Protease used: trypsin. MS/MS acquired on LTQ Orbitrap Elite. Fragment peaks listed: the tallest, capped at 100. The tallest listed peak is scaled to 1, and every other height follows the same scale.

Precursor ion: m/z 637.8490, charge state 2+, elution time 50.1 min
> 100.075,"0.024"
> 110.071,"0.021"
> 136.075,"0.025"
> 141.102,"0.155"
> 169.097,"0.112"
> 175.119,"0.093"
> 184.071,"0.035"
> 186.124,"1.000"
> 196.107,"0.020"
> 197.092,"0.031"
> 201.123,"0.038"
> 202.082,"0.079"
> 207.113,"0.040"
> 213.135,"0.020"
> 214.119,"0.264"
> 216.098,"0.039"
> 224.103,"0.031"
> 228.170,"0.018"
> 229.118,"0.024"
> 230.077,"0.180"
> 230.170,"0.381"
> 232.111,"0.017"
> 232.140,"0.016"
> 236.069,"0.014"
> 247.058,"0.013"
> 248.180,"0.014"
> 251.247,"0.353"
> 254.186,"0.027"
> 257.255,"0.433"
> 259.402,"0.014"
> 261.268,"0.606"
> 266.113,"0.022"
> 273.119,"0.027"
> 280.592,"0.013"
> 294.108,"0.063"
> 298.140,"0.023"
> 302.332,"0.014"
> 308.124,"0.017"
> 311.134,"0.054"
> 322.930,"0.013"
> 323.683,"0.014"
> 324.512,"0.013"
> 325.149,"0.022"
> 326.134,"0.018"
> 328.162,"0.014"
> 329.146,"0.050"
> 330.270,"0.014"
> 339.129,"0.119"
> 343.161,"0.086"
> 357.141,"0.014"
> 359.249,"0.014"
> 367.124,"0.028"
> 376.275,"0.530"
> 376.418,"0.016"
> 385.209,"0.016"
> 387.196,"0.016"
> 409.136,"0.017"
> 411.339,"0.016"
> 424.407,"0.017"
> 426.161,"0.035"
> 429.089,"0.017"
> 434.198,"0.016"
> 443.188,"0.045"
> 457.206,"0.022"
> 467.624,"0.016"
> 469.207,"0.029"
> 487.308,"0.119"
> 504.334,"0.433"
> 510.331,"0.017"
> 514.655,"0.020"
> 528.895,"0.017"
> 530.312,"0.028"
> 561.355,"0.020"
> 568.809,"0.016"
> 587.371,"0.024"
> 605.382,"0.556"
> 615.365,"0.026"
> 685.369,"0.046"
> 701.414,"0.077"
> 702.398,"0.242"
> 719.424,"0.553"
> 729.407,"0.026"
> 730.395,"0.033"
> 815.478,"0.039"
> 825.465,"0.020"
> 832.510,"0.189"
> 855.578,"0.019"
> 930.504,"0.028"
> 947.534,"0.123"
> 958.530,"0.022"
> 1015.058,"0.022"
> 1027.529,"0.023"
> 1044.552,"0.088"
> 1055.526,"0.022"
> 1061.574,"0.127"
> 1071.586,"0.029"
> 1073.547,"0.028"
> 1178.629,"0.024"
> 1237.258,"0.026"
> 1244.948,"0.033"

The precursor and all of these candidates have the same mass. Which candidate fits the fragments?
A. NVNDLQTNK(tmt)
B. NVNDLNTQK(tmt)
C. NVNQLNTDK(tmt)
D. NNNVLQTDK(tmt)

It's B: NVNDLNTQK(tmt). Looking at matched b and y ions, we get 8 for A, 10 for B, 5 for C and 1 for D.

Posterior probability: 0.99
Ion assignments: 186.124 = a2; 196.107 = b2-H2O; 197.092 = b2-NH3; 201.123 = int DL-CO; 202.082 = int ND-CO; 214.119 = b2; 216.098 = int NT; 229.118 = int DL; 230.077 = int ND; 230.170 = tag ion; 311.134 = b3-NH3; 328.162 = b3; 329.146 = int VND; 343.161 = int NDL; 359.249 = y1-NH3; 376.275 = y1; 426.161 = b4-NH3; 443.188 = b4; 457.206 = int NDLN; 487.308 = y2-NH3; 504.334 = y2; 587.371 = y3-H2O; 605.382 = y3; 701.414 = y4-H2O; 702.398 = y4-NH3; 719.424 = y4; 815.478 = y5-NH3; 832.510 = y5; 930.504 = y6-NH3; 947.534 = y6; 1044.552 = y7-NH3; 1061.574 = y7